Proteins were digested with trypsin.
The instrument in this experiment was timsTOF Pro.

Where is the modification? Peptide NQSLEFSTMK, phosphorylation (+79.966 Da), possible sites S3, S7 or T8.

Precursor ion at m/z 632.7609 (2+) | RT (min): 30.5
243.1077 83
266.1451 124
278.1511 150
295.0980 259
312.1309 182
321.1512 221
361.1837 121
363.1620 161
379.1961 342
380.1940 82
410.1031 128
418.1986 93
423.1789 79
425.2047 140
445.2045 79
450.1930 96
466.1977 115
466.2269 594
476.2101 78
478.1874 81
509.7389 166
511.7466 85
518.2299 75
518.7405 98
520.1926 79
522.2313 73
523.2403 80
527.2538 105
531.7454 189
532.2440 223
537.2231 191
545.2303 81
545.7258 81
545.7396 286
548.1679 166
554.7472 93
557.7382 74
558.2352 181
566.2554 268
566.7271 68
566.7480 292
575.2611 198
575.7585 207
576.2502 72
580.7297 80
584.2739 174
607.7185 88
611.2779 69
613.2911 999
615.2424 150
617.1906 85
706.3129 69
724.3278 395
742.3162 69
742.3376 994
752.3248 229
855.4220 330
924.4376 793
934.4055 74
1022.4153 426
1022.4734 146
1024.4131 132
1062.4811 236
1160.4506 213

The evidence from y4+ at 466.2269, y5+ at 613.2911 and y6+ at 742.3376 fits S3 and not S7. Ion evidence (y4+ at 466.2269, y5+ at 613.2911 and y6+ at 742.3376) fits S3, not T8. The peptide is NQS[Phospho]LEFSTMK; the site is S3.

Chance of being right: 99%
Fragment ions:
| m/z | ion |
|---|---|
| 278.15 | y2+ |
| 379.20 | y3+ |
| 466.23 | y4+ |
| 613.29 | y5+ |
| 742.34 | y6+ |
| 855.42 | y7+ |
| 1022.42 | y8+ |
| 243.11 | b2+ |
| 410.10 | b3+ |
| 361.18 | y3-H2O+ |
| 724.33 | y6-H2O+ |
| 363.16 | y6-NH3++ |
| 924.44 | y8-H3PO4+ |
| 566.73 | y9-H2O++ |
| 312.13 | b3-H3PO4+ |
| 425.20 | b4-H3PO4+ |